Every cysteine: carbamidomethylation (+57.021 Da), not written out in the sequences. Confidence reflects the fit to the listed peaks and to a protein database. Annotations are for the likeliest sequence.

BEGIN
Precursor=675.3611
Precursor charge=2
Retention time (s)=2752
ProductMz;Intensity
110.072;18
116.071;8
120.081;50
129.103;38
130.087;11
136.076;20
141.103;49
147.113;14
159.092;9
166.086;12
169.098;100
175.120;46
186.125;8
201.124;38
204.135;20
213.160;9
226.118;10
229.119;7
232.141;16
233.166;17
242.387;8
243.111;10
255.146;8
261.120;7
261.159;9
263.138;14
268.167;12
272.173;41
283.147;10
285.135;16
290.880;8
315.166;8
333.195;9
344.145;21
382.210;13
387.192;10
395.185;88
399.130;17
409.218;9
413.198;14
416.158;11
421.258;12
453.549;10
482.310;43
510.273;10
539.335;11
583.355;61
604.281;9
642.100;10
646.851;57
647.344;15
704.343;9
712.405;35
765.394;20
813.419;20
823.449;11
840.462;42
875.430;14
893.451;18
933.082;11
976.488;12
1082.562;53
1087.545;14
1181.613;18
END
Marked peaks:
175.120: y1
272.173: y2
482.310: y4
583.355: y5
712.405: y6
840.462: y7
1082.562: y9
169.098: b2
268.167: b3
382.210: b4
510.273: b5
255.146: y2-NH3
141.103: a2
Peptide candidates: {"PAVNQQETPLPR": "99%"}
PTMs: none
Molecular formula: C58H96N18O19
Monoisotopic mass: 1348.7099 Da
Mass error: -1.7 ppm
Order taken from the database: P1-A2, P9-L10

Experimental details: Origin (species): Homo sapiens. The data were collected using HCD fragmentation.